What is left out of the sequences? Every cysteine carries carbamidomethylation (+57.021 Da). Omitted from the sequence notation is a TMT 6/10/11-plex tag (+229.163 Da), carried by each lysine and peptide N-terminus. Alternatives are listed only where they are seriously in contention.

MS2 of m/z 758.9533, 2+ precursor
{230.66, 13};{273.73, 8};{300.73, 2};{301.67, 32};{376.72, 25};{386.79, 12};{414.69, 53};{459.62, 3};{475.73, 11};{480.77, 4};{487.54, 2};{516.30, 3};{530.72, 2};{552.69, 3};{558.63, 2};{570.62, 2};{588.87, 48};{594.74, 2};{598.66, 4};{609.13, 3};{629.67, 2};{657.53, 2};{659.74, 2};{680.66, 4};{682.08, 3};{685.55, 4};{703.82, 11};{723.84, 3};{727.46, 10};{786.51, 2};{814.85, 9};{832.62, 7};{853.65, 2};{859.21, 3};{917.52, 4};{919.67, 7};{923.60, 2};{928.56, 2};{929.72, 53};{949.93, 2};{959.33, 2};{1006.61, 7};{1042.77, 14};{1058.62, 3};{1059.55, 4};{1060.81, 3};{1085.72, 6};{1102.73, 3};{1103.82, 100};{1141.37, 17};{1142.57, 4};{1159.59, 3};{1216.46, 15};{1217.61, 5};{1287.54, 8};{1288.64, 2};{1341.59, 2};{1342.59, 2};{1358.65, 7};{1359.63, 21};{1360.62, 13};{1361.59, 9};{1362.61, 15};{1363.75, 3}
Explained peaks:
y1 +K 376.72
y2 +V 475.73
y3 +L 588.87
y4 +D 703.82
y5 +E 832.62
y6 +S 919.67
y7 +S 1006.61
y8 +P 1103.82
y8²⁺ 552.69
y9²⁺ +L 609.13
b1 +A 301.67
b2 +L 414.69
b4 +PS 598.66
b5 +S 685.55
b7 +ED 929.72
b8 +L 1042.77
y8-H2O 1085.72
b6 or y5-H2O 814.85
Best match: ALPSSEDLVK
Est. probability: 0.99
Molecular formula: C62[13C]8H119N13[15N]2O21; Share of listed intensity explained: 63%; Cleavages seen: 9 of 9; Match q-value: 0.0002; Protein: Dynamin-like GTPase OPA1, mitochondrial (OPA1, O60313); Protein positions: 155-164; Species: Homo sapiens; Order not fixed by the main ion series: none

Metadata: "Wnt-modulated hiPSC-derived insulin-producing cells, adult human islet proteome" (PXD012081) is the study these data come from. The origin of the sample is Homo sapiens. Experimental condition: run type: fraction series; material: hiPSC-derived pancreatic endocrine cells and adult pancreatic islets (mixed in TMT pool); extract: basic pH reversed-phase peptide fraction. Proteins were digested with trypsin. Spectra from Orbitrap Fusion, fragmentation method CID. Fragment m/z values are accurate only to about 0.5.